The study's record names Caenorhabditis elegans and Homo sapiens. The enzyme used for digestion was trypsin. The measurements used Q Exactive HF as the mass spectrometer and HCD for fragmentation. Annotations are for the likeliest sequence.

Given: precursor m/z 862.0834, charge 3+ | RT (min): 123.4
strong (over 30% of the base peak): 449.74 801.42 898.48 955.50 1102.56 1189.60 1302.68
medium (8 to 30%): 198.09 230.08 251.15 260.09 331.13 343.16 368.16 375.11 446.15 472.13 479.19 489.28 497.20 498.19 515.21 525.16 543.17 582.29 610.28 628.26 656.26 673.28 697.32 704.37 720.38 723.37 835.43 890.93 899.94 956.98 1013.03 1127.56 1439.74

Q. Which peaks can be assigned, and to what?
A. 489.28 = y4, 704.37 = y6, 801.42 = y7, 898.48 = y8, 449.74 = y8 2+, 955.50 = y9, 1102.56 = y10, 1189.60 = y11, 1302.68 = y12, 1439.74 = y13, 720.38 = y13 2+, 835.43 = y15 2+, 899.94 = y16 2+, 1013.03 = y18 2+, 1127.56 = y20 2+, 331.13 = b4, 446.15 = b5, 673.28 = b7, 890.93 = y16-H2O 2+, 198.09 = b3-H2O, 543.17 = b6-NH3, 656.26 = b7-NH3, 230.08 = int. DN, 251.15 = int. HL, 260.09 = int. SGD, 343.16 = int. DNL, 368.16 = int. TEH, 375.11 = int. SGDD, 497.20 = int. ETEH

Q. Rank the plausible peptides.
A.
#1 ASGDDNLIETEHLSFGPPTNSNIR	0.99

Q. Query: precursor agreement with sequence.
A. Calculated m/z 862.0807 implies an error of +3.2 ppm.

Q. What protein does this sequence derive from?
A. ABC transporter domain-containing protein (pmp-5, H2L034, Caenorhabditis elegans), residues 372 to 395.